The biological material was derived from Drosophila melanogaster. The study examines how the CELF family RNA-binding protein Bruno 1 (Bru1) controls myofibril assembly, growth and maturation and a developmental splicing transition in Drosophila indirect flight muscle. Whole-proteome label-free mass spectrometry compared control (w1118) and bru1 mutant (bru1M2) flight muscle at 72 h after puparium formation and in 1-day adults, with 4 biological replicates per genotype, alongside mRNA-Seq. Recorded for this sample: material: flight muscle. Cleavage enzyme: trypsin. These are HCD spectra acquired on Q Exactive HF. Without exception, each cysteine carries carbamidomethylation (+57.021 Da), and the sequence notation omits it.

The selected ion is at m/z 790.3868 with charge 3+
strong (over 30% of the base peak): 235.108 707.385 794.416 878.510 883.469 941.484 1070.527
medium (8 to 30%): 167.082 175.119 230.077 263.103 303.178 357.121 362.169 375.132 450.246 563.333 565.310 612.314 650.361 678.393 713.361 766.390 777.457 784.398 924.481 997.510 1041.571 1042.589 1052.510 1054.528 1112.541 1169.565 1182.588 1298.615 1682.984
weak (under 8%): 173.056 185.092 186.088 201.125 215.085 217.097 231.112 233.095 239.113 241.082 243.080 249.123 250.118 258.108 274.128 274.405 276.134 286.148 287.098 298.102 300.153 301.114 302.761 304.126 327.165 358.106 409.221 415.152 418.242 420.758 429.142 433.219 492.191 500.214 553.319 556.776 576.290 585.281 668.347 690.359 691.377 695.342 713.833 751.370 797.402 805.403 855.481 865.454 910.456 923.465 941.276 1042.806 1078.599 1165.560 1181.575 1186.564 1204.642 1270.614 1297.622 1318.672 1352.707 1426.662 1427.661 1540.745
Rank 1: [-17.0265]-QMDAVTAIGM[+15.9949]GLQGSLEDQLHR [90%]
Modified residues: cyclisation to pyroglutamate on the N-terminus and oxidation on M10; Formula: C98H161N29O35S2; Theoretical neutral mass: 2368.1151 Da; Precursor mass error: +9.9 ppm; Protein match: Alpha-actinin, sarcomeric (Actn, P18091); Residues: 681-702; Organism: Drosophila melanogaster; Observed mass: 2368.139 Da
Peaks accounted for:
175.119,y(1)
215.085,a(2)
243.080,b(2)
358.106,b(3)
429.142,b(4)
553.319,y(4)
668.347,y(5)
797.402,y(6)
997.510,y(8)
1054.528,y(9)
1165.560,y(10)-NH3
1182.588,y(10)
1352.707,y(12)